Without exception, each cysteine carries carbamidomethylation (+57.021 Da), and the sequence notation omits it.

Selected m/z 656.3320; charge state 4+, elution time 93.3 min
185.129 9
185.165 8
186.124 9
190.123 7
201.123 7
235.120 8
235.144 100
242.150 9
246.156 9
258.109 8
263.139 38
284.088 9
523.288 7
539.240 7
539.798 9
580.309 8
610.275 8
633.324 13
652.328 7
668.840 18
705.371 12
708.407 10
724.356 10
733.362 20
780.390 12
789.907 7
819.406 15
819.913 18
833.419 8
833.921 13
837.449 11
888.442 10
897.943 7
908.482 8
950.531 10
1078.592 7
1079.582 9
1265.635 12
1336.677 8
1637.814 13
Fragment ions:
523.29 → y4+
652.33 → y5+ +E
780.39 → y6+ +Q
908.48 → y7+ +K
1078.59 → y9+ +GL
539.80 → y9++
1637.81 → y14+
819.41 → y14++
263.14 → b2+ +YV
235.14 → a2+
185.13 → internal LA
235.12 → internal HP
242.15 → internal LAG
258.11 → internal QE
819.91 → y14++ 13C
Possible peptides:
#1 YVLAGMNVHPAEFDGLKQEYNVK (prob. 90%)
Modifications: none | Molecular formula: C119H180N30O35S | Share of listed intensity explained: 52% | Bonds covered: 7 of 22 | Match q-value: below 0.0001 | Residues whose order the peaks leave open: Y1-V2, L3-H9, P10-D14, G15-L16, Y20-K23

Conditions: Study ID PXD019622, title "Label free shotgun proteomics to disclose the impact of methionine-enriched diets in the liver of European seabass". The sample material stems from Dicentrarchus labrax. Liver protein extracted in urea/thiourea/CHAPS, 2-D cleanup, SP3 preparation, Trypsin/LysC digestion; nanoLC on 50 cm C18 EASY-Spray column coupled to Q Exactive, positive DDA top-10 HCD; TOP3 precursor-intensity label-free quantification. Recorded for this sample: material: liver; time: 85 days of feeding. The digesting enzyme was trypsin. Run on Q Exactive.